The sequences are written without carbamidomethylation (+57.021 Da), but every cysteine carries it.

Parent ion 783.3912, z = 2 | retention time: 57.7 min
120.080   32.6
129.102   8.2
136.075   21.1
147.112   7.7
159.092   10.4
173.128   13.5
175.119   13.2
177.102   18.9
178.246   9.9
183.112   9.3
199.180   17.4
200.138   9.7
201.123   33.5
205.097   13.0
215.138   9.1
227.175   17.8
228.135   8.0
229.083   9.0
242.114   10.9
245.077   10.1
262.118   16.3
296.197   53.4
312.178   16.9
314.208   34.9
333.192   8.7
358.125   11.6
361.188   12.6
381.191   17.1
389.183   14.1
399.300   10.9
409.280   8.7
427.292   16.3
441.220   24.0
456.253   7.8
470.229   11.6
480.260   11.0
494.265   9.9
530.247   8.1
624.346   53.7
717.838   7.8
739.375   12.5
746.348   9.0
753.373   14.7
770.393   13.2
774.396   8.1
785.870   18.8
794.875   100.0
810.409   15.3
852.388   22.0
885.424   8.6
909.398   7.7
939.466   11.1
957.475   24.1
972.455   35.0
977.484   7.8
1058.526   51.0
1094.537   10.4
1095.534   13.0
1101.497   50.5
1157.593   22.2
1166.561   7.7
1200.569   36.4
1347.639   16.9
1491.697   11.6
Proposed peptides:
#1 GFGFVTFADPASVDK(+8), 0.99
Modifications: a heavy SILAC label on K15
Calculated monoisotopic mass: 1564.7653 Da
Error: +1.6 ppm
Cleavages seen: 9 of 14
Neutral mass: 1564.768 Da
Peak identities: 456.253 is y4, 624.346 is y6, 739.375 is y7, 810.409 is y8, 957.475 is y9, 1058.526 is y10, 1157.593 is y11, 205.097 is b2, 262.118 is b3, 361.188 is y7-18^2, 939.466 is y9-18, 177.102 is a2, 120.080 is immonium F

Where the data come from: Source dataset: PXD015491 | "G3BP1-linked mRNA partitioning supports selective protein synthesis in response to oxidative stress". Organism: Homo sapiens. The sample: strain: PC-3; material: cells; extract: streptavidin pull-down of APEX-biotinylated proteins; silac mix: light empty-vector APEX control and heavy APEX-G3BP1. The digesting enzyme was trypsin. MS instrument: Orbitrap Fusion Lumos | fragmentation: HCD.